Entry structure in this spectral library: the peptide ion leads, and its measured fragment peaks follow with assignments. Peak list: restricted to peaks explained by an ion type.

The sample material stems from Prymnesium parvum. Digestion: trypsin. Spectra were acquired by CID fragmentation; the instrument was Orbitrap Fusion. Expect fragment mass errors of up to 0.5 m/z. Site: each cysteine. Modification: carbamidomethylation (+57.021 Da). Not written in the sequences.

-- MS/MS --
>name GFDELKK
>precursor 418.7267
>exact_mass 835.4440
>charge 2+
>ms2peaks
mass:120.06 intensity:23 label:imm(F)
mass:129.15 intensity:10 label:y1-H2O
mass:130.07 intensity:14 label:y1-NH3
mass:147.14 intensity:19 label:y1
mass:177.08 intensity:100 label:a2
mass:205.19 intensity:35 label:b2
mass:275.23 intensity:12 label:y2
mass:320.16 intensity:17 label:b3
mass:370.29 intensity:7 label:y3-H2O
mass:388.36 intensity:10 label:y3
mass:410.20 intensity:40 label:precursor-H2O^2+
mass:449.28 intensity:6 label:b4
mass:517.34 intensity:24 label:y4
mass:544.24 intensity:6 label:b5-H2O
mass:562.23 intensity:8 label:b5
mass:632.41 intensity:41 label:y5
Match confidence: 0.99

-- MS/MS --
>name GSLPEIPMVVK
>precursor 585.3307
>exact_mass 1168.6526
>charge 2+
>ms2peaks
mass:240.13 intensity:12 label:b3-H2O
mass:246.14 intensity:3 label:y2
mass:258.07 intensity:3 label:b3
mass:456.77 intensity:100 label:y8^2+
mass:513.30 intensity:13 label:y9^2+
mass:573.38 intensity:15 label:y5
mass:574.32 intensity:4 label:y5 isotope
mass:576.30 intensity:11 label:precursor-H2O^2+
mass:579.39 intensity:3 label:b6-H2O
mass:597.39 intensity:7 label:b6
mass:598.34 intensity:2 label:b6 isotope
mass:686.42 intensity:3 label:y6
mass:912.61 intensity:33 label:y8
mass:913.57 intensity:16 label:y8 isotope
mass:1023.57 intensity:3 label:b10
mass:1024.55 intensity:1 label:b10 isotope
Match confidence: 0.99

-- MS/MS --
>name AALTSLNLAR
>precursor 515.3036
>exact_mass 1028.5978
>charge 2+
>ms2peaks
mass:175.15 intensity:20 label:y1
mass:229.16 intensity:17 label:y2-NH3
mass:246.13 intensity:30 label:y2
mass:256.15 intensity:22 label:b3
mass:339.26 intensity:6 label:b4-H2O
mass:357.20 intensity:43 label:b4
mass:358.25 intensity:11 label:b4 isotope
mass:426.26 intensity:13 label:b5-H2O
mass:444.30 intensity:65 label:b5
mass:473.27 intensity:43 label:y4
mass:474.40 intensity:8 label:y4 isotope
mass:506.32 intensity:100 label:precursor-H2O^2+
mass:539.32 intensity:8 label:b6-H2O
mass:557.31 intensity:17 label:b6
mass:558.23 intensity:8 label:b6 isotope
mass:586.41 intensity:28 label:y5
mass:587.32 intensity:8 label:y5 isotope
mass:654.34 intensity:16 label:b7-NH3
mass:673.41 intensity:47 label:y6
mass:674.45 intensity:14 label:y6 isotope
mass:767.38 intensity:5 label:b8-NH3
mass:774.46 intensity:60 label:y7
mass:775.50 intensity:31 label:y7 isotope
mass:784.47 intensity:16 label:b8
mass:785.47 intensity:10 label:b8 isotope
mass:855.47 intensity:12 label:b9
Match confidence: 0.99

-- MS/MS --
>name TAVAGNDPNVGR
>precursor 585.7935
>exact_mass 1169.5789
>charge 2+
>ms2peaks
mass:173.11 intensity:12 label:b2
mass:175.15 intensity:6 label:y1
mass:232.17 intensity:35 label:y2
mass:244.18 intensity:3 label:a3
mass:254.24 intensity:2 label:b3-H2O
mass:272.15 intensity:52 label:b3
mass:315.21 intensity:7 label:a4
mass:325.21 intensity:6 label:b4-H2O
mass:331.27 intensity:5 label:y3
mass:343.17 intensity:29 label:b4
mass:372.18 intensity:4 label:a5
mass:382.27 intensity:7 label:b5-H2O
mass:400.23 intensity:13 label:b5
mass:401.14 intensity:4 label:b5 isotope
mass:450.22 intensity:10 label:y9^2+
mass:497.23 intensity:12 label:b6-NH3
mass:499.81 intensity:75 label:y10^2+
mass:514.27 intensity:10 label:b6
mass:515.19 intensity:3 label:b6 isotope
mass:542.32 intensity:78 label:y5
mass:543.29 intensity:22 label:y5 isotope
mass:577.28 intensity:41 label:precursor-H2O^2+
mass:611.30 intensity:3 label:b7-H2O
mass:612.24 intensity:6 label:b7-NH3
mass:629.34 intensity:36 label:b7
mass:630.27 intensity:10 label:b7 isotope
mass:657.41 intensity:28 label:y6
mass:658.34 intensity:7 label:y6 isotope
mass:771.43 intensity:26 label:y7
mass:772.27 intensity:7 label:y7 isotope
mass:811.44 intensity:2 label:y8-NH3
mass:828.44 intensity:89 label:y8
mass:829.45 intensity:33 label:y8 isotope
mass:882.44 intensity:2 label:y9-NH3
mass:899.48 intensity:100 label:y9
mass:900.46 intensity:43 label:y9 isotope
mass:921.48 intensity:2 label:b10-H2O
mass:922.42 intensity:10 label:b10-NH3
mass:923.53 intensity:2 label:b10-NH3 isotope
mass:939.50 intensity:19 label:b10
mass:940.52 intensity:8 label:b10 isotope
mass:998.55 intensity:12 label:y10
mass:999.57 intensity:7 label:y10 isotope
Match confidence: 0.99